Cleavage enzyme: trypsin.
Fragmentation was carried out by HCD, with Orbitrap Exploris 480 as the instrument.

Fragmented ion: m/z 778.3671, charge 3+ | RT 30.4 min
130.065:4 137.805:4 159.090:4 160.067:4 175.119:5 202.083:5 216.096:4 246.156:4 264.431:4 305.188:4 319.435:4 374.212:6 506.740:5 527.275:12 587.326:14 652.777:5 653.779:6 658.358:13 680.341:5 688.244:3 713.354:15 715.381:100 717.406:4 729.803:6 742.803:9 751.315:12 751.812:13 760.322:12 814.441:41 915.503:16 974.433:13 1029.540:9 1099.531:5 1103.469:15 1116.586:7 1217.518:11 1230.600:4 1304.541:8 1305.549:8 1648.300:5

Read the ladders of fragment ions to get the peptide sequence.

Precursor m/z = 778.3671, charge = 3+, neutral mass = 2332.079 Da.

y ladder as read from the C-terminus, with water plus a proton (19.018) as the base:
y1 175.119: +156.101 = R
y2 246.156: +71.037 = A
y3 374.212: +128.056 = Q
y5 587.326: +213.114 = a gap, perhaps G + R, or N + V
y6 658.358: +71.032 = A
y7 715.381: +57.023 = G
y8 814.441: +99.060 = V
y9 915.503: +101.062 = T
y10 1029.540: +114.037 = N
y11 1116.586: +87.046 = S
Mass difference, last y ion to MH+: 1216.50 = a gap, not read here

b ions, from the N-terminus, starting at a proton (1.007):
b 527.275: +526.268 = a gap, not read here
b 713.354: +186.079 = W
b 974.433: +261.079 = a gap, perhaps C(+57.02) + T, or M(+15.99) + N
b 1103.469: +129.036 = E
b 1217.518: +114.049 = N
b 1304.541: +87.023 = S

These steps get as far as {526.268}W{261.079}ENSNTVGA{213.114}QAR, leaving the gaps open.

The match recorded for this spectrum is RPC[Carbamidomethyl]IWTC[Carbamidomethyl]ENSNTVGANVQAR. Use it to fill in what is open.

RPC[Carbamidomethyl]I accounts for the 526.268 gap (calc. 526.269).
TC[Carbamidomethyl] accounts for the 261.079 gap (calc. 261.078).
NV accounts for the 213.114 gap (calc. 213.111).
Peptide mass: 2332.080 Da (calculated).

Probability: 99%
Marked peaks:
715.381: y7
814.441: y8
915.503: y9
1103.469: b8
713.354: b5
587.326: y5
974.433: b7
751.812: b12-NH3(2+)
658.358: y6
527.275: b4
760.322: b12(2+)
751.315: b12-H2O(2+)
1217.518: b9
1029.540: y10
1305.549: b10 iso1
1304.541: b10
1116.586: y11
374.212: y3
1099.531: y11-NH3
680.341: y13(2+)
202.083: int(NS)
652.777: b10(2+)
175.119: y1
246.156: y2
216.096: int(NT)
1230.600: y12
159.090: imm. W